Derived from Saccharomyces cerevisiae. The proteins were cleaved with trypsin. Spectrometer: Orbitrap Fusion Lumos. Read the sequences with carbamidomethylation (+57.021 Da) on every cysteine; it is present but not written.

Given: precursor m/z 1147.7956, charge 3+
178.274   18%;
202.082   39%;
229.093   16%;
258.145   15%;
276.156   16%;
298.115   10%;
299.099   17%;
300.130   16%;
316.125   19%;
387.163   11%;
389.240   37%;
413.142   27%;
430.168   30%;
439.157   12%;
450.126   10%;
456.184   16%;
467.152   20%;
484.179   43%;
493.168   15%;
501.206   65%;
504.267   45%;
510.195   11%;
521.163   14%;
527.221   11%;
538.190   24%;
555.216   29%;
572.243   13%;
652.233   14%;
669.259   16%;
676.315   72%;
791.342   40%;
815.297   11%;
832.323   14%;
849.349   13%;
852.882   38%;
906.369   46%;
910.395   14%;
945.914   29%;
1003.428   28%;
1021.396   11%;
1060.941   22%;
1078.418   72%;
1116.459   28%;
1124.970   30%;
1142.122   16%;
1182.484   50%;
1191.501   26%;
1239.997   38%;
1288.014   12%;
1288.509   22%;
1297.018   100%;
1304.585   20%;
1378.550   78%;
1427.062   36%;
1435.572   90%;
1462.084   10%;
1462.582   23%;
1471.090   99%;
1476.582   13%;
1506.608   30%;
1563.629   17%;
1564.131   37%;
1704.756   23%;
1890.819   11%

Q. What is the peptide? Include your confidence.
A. NSNNAANYNDDQDDADERDLLGDDDGDDLEK
Conf.: 0.99
Close rivals: none found

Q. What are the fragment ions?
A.
276.156: y(2)
389.240: y(3)
504.267: y(4)
676.315: y(6)
791.342: y(7)
906.369: y(8)
1021.396: y(9)
1191.501: y(11)
1304.585: y(12)
1704.756: y(15)
852.882: y(15)^2
910.395: y(16)^2
1890.819: y(17)
945.914: y(17)^2
1003.428: y(18)^2
1060.941: y(19)^2
1124.970: y(20)^2
1239.997: y(22)^2
1297.018: y(23)^2
1378.550: y(24)^2
1435.572: y(25)^2
1471.090: y(26)^2
1506.608: y(27)^2
1563.629: y(28)^2
202.082: b(2)
316.125: b(3)
430.168: b(4)
501.206: b(5)
572.243: b(6)
849.349: b(8)
1078.418: b(10)
1182.484: b(21)^2
258.145: y(2)-H2O
1116.459: y(20)-NH3^2
1288.014: y(23)-H2O^2
1288.509: y(23)-NH3^2
1427.062: y(25)-NH3^2
1462.084: y(26)-H2O^2
1462.582: y(26)-NH3^2
298.115: b(3)-H2O
299.099: b(3)-NH3
413.142: b(4)-NH3
484.179: b(5)-NH3
555.216: b(6)-NH3
669.259: b(7)-NH3
832.323: b(8)-NH3
1142.122: prec-NH3^3
229.093: int(NN)
300.130: int(NNA)
387.163: int(SNNA)
1564.131: y(28)^2 13C

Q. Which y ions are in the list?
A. y2, y3, y4, y6, y7, y8, y9, y11, y12, y15, y16, y17, y18, y19, y20, y22, y23, y24, y25, y26, y27 and y28.